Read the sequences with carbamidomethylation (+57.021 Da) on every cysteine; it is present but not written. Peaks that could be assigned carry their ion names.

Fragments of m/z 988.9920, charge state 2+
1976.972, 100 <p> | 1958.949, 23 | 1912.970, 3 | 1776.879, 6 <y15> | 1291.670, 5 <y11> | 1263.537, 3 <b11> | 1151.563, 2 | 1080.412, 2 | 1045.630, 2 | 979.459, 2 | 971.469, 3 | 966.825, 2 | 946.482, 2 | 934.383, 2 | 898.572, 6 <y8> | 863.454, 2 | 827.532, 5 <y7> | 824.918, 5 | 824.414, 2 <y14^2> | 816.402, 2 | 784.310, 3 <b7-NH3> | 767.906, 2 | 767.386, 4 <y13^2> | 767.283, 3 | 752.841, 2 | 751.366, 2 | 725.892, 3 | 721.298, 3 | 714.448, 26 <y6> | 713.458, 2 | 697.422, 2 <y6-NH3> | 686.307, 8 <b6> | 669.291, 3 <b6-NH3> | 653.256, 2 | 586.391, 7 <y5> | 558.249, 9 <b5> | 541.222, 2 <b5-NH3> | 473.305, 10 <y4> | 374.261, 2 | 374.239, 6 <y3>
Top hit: SLENNQDMM(ox)AIQIVNLK
ID confidence: 55%
Runners-up: SLENNQDM(ox)MAIQIVNLK (45%)
The fragments leave the site open.
Precursor neutral mass: 1975.969 Da

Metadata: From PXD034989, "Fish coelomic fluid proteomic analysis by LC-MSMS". The protease here was trypsin. The data come from timsTOF Pro.